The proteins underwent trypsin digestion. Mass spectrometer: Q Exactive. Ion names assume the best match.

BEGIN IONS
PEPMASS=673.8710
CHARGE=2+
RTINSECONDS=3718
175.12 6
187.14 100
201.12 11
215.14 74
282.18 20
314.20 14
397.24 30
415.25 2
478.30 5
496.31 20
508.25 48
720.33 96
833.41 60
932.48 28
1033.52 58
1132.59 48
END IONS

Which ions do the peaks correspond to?
y1	175.12
a2	187.14
VT internal	201.12
b2	215.14
b3	314.20
b4-H2O	397.24
b4	415.25
b5-H2O	496.31
y4	508.25
y6	720.33
y7	833.41
y8	932.48
y9	1033.52
y10	1132.59

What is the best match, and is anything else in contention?
- TIVTVIPDFGER (firm)

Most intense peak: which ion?
The signal at m/z 187.14 corresponds to a2, namely the first 2 residues (TI), charge 1+, minus CO.

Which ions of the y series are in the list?
y1, y4, y6, y7, y8, y9 and y10.

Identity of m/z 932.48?
m/z 932.48 corresponds to y8, i.e. the last 8 residues (VIPDFGER), charge 1+.